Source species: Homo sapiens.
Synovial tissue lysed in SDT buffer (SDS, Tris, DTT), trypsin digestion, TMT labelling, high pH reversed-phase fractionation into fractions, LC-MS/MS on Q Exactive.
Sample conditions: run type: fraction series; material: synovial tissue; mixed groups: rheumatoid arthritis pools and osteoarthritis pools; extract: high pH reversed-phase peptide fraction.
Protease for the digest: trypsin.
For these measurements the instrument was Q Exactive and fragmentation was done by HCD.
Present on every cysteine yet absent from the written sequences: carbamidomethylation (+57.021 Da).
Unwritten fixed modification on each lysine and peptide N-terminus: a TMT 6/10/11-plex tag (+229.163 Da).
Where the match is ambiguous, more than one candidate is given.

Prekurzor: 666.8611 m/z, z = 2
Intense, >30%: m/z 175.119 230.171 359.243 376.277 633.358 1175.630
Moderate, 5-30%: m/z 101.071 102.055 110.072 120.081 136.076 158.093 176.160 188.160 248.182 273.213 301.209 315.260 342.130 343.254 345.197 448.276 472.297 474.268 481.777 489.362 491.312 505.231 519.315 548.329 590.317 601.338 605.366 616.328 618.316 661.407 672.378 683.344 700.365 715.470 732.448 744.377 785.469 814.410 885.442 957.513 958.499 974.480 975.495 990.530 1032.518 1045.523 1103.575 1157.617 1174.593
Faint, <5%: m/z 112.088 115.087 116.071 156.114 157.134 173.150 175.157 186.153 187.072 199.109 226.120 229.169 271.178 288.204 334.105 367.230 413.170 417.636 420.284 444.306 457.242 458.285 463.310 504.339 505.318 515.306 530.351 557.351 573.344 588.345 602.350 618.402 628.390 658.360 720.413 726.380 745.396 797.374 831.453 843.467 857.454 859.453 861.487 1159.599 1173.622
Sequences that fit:
- AFANPEDALR (very strong)
Matched intensity: 46% | Bonds covered: 8 of 9 | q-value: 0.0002 | Protein match: Prostaglandin E synthase (PTGES, O14684) | Protein positions: 43-52 | Measured neutral mass: 1331.708 Da | Residues the ladder does not order: P5-E6
Fragment ions:
m/z 102.055: Imm-E
m/z 112.088: Imm-R-NH3
m/z 120.081: Imm-F
m/z 158.093: y1-NH3
m/z 175.119: y1
m/z 230.171: whole tag
m/z 271.178: y2-NH3
m/z 273.213: a1
m/z 288.204: y2
m/z 301.209: b1
m/z 342.130: PED internal
m/z 359.243: y3
m/z 413.170: PEDA internal
m/z 420.284: a2
m/z 448.276: b2
m/z 457.242: y4-NH3
m/z 474.268: y4
m/z 519.315: b3
m/z 605.366: a4
m/z 616.328: b4-NH3
m/z 633.358: b4
m/z 683.344: y6-NH3
m/z 700.365: y6
m/z 797.374: y7-NH3
m/z 814.410: y7
m/z 859.453: b6
m/z 885.442: y8
m/z 974.480: b7
m/z 1032.518: y9
m/z 1045.523: b8